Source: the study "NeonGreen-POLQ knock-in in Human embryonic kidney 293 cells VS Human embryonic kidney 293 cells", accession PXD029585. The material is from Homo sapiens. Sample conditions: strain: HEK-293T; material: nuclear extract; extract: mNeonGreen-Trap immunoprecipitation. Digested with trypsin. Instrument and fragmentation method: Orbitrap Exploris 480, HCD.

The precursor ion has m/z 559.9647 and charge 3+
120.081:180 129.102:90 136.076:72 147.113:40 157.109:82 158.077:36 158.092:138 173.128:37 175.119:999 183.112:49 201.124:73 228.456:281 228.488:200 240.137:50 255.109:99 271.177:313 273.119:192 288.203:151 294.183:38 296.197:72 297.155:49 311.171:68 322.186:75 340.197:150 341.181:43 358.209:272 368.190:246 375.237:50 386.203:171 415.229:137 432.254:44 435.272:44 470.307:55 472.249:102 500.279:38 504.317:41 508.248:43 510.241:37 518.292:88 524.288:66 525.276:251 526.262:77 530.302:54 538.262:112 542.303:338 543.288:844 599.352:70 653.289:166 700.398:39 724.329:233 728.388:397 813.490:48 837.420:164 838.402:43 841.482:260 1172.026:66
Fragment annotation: 120.081 imm. F; 157.109 y1-H2O; 158.092 y1-NH3; 175.119 y1; 322.186 y2; 470.307 b4; 538.262 y4; 599.352 b5; 653.289 y5; 700.398 a6; 724.329 y6; 728.388 b6; 837.420 y7; 841.482 b7
Top hit: RTIVEELLADSEFR
Confidence in the match: 0.99
Other candidates: nothing close
Intensity explained: 36%; Bonds covered: 9 of 13; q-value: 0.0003